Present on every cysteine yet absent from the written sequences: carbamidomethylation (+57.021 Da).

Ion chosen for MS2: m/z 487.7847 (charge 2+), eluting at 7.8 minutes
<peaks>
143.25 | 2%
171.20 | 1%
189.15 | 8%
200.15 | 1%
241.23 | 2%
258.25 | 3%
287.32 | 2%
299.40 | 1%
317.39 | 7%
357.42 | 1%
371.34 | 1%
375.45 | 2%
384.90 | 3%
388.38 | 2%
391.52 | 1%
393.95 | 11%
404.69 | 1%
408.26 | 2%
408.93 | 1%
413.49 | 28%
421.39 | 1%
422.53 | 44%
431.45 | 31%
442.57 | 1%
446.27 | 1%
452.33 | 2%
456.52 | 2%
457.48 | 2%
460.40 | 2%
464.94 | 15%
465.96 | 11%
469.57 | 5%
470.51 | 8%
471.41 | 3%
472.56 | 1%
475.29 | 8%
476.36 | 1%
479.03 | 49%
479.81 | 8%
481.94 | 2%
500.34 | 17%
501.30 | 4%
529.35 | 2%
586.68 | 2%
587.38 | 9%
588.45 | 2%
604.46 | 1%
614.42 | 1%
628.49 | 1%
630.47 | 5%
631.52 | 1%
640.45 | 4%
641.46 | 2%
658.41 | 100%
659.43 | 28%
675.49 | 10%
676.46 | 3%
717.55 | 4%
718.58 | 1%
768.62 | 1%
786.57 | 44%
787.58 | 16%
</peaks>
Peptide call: TRLESAKGL
ID confidence: secure, 99%
Competing matches: n/a
Monoisotopic mass: 973.5556 Da | Share of listed intensity explained: 74% | Source protein: Netrin-G2 (NTNG2, Q96CW9) | Location: 235-243 | Taxon: Homo sapiens | Measured neutral mass: 973.555 Da | Stretches of unproven order: T1-R2, L3-E4
Annotated peaks: 189.15 -> y2, 241.23 -> b2-NH3, 258.25 -> b2, 317.39 -> y3, 393.95 -> b7++, 413.49 -> b8-H2O++, 422.53 -> b8++, 457.48 -> y5-H2O, 475.29 -> y5, 476.36 -> y5 isotope, 479.03 -> parent-H2O++, 500.34 -> b4, 501.30 -> b4 isotope, 587.38 -> b5, 588.45 -> b5 isotope, 630.47 -> a6, 640.45 -> b6-H2O, 658.41 -> b6, 659.43 -> b6 isotope, 717.55 -> y7, 718.58 -> y7 isotope, 786.57 -> b7, 787.58 -> b7 isotope

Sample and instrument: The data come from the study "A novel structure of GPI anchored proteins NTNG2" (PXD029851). The sample originates from Homo sapiens. Conditions of this sample: strain: Expi293F; material: purified protein from PI-PLC-released cell supernatant; genotype: transient expression of HA-NTNG2; extract: HA affinity purification, in-gel chymotrypsin digest. Protein cleavage by chymotrypsin. Spectra from LTQ Orbitrap Velos. The fragment scans are low resolution (about ±0.5 m/z).